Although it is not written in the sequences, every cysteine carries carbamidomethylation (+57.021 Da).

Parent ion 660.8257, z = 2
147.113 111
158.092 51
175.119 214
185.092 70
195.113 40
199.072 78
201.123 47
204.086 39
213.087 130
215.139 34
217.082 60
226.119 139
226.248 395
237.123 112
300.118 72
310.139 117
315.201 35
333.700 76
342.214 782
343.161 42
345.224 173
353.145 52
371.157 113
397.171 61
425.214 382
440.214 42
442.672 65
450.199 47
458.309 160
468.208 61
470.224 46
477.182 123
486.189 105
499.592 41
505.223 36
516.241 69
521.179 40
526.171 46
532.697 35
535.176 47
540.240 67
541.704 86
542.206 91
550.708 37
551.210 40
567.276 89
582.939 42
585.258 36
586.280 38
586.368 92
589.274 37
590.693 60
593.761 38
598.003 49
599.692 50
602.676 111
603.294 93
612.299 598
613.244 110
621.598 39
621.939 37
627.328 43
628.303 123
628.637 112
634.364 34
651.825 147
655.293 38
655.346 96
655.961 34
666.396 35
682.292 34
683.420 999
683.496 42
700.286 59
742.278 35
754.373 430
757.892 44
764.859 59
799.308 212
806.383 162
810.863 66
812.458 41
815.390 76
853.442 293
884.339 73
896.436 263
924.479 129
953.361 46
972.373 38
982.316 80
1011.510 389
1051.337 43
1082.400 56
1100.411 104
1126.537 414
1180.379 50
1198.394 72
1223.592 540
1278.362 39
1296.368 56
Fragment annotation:
* 175.119 = y1
* 425.214 = y3
* 540.240 = y4
* 754.373 = y6
* 853.442 = y7
* 924.479 = y8
* 1011.510 = y9
* 1126.537 = y10
* 1223.592 = y11
* 612.299 = y11++
* 195.113 = b2
* 310.139 = b3
* 397.171 = b4
* 468.208 = b5
* 567.276 = b6
* 896.436 = b9
* 158.092 = y1-NH3
* 603.294 = y11-H2O++
* 450.199 = b5-H2O
* 440.214 = a5
* 651.825 = p-H2O++
* 300.118 = internal PDS
* 371.157 = internal PDSA
* 470.224 = internal PDSAV
Sequence: PPDSAVTLDSYR (99%)
Formula: C57H89N15O21
Precursor mass error: +0.8 ppm
Cleavages seen: 9 of 11
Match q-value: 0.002
Neutral mass: 1319.637 Da

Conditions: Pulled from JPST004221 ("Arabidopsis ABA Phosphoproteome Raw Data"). The sample was taken from Arabidopsis thaliana. Digest: trypsin. MS instrument: Q Exactive | fragmentation: HCD.